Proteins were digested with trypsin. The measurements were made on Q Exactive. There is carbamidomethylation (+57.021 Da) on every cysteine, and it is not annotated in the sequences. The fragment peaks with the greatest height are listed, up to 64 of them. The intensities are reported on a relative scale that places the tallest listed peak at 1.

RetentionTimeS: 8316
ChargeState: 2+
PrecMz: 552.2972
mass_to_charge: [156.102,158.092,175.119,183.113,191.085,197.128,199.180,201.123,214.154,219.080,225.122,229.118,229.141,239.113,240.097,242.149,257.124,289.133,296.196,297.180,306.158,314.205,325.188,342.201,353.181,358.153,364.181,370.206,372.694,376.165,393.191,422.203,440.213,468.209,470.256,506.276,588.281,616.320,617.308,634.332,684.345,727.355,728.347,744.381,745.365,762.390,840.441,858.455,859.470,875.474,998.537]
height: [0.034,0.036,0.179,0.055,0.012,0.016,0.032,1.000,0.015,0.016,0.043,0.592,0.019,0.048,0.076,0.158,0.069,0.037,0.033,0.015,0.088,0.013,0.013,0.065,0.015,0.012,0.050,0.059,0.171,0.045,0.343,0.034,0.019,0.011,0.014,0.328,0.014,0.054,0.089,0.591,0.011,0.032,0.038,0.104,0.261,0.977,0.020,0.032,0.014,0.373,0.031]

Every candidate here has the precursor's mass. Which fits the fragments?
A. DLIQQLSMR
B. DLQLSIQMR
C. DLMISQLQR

A

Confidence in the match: confident
Ions assigned:
158.092	y1-17
175.119	y1
191.085	internal SM-28
201.123	a2
214.154	internal IQ-28
219.080	internal SM
229.118	b2
242.149	internal IQ
257.124	internal QQ
289.133	y2-17
306.158	y2
314.205	a3
342.201	b3
370.206	internal IQQ
372.694	y6-18^2+
376.165	y3-17
393.191	y3
470.256	b4
506.276	y4
616.320	y5-18
617.308	y5-17
634.332	y5
744.381	y6-18
745.365	y6-17
762.390	y6
858.455	y7-17
875.474	y7